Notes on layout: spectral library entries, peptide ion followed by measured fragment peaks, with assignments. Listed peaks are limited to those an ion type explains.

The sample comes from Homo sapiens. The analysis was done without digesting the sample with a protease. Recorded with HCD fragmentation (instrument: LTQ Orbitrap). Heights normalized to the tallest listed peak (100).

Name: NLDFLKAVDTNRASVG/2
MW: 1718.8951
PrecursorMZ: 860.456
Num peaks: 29
120.080 13 immonium F
200.139 25 a2
228.133 51 b2
242.185 9 int. LK
263.102 13 int. DF
326.133 5 b3-NH3
343.159 40 b3
376.184 6 int. LDF
462.233 7 a4
490.227 29 b4
559.300 7 b10 2+
575.316 6 a5
586.289 6 b5-NH3
603.313 12 b5
615.842 5 y12 2+
689.377 10 y13 2+
704.365 43 y7
746.883 9 y14 2+
802.444 10 b7
819.390 31 y8
851.445 15 parent-H2O 2+
901.508 6 b8
918.459 40 y9
989.497 100 y10
1016.537 7 b9
1117.590 84 b10
1230.674 29 y12
1377.744 12 y13
1492.769 15 y14
Chance of being right: 99%

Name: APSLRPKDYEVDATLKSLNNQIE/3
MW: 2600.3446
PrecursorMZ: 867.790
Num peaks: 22
136.075 43 immonium Y
141.101 41 a2
148.060 41 y1
169.096 34 b2
261.143 45 y2
525.312 68 b5
579.296 46 b10 2+
628.833 57 b11 2+
686.343 67 b12 2+
721.863 59 b13 2+
763.377 62 b14-H2O 2+
772.389 30 b14 2+
772.890 32 b14 2+ isotope
828.926 32 b15 2+
829.429 37 b15 2+ isotope
936.493 48 b17 2+
1041.555 44 y9-NH3
1050.057 50 b19 2+
1107.078 44 b20 2+
1171.105 56 b21 2+
1171.607 100 b21 2+ isotope
1371.680 31 b12
Chance of being right: 99%

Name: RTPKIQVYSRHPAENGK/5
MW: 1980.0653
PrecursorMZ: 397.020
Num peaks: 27
110.071 94 immonium H
129.102 100 y1-H2O
130.086 23 y1-NH3
136.075 44 immonium Y
141.102 25 int. PA-CO
147.112 19 y1
169.097 18 int. PA
204.134 43 y2
226.154 16 int. PK
258.155 62 b2
289.691 29 b5-H2O 2+
298.696 16 b5 2+
301.149 18 y3-NH3
308.157 58 y6 2+
318.176 41 y3
407.202 17 int. YSR
410.574 38 b10 3+
412.181 19 int. PAEN
429.208 33 y4-H2O
447.219 32 y4
456.260 65 b11 3+
483.302 80 b4
518.256 71 y5
579.785 17 y10 2+
615.309 15 y6
615.357 62 b10 2+
683.887 18 b11 2+
Chance of being right: 99%